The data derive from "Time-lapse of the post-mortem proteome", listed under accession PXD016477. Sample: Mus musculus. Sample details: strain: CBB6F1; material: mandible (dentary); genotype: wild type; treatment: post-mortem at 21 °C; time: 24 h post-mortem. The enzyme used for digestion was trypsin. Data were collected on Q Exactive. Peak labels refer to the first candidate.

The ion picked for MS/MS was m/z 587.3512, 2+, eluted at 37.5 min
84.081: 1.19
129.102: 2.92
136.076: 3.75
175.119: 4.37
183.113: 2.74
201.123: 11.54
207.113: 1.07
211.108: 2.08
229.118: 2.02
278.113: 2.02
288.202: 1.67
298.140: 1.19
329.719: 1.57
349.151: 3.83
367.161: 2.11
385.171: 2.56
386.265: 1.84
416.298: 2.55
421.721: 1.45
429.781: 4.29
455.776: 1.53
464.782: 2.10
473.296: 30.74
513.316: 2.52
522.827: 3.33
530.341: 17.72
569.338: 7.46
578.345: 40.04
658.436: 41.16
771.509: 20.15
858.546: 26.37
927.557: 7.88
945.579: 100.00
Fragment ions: y1 (175.119), y2 (288.202), y3 (416.298), y4 (530.341), y5 (658.436), y5++ (329.719), y6 (771.509), y6++ (386.265), y7 (858.546), y7++ (429.781), y8 (945.579), y8++ (473.296), y9++ (522.827), b2 (229.118), y4-NH3 (513.316), y8-NH3++ (464.782), b2-H2O (211.108), b3-H2O (298.140), b4-H2O (385.171), a2 (201.123), precursor-H2O++ (578.345), imm K-NH3 (84.081)
Putative IDs:
1) EVSSLKNKLR: 0.99
Modified residues: none; Formula: C50H92N16O16; Monoisotopic mass: 1172.6877 Da; Matched intensity: 90%; Bonds covered: 9 of 9; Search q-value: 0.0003; From protein: Myosin-9 (Myh9, Q8VDD5); Location: 1913-1922; Taxon: Mus musculus; Residues whose order the peaks leave open: none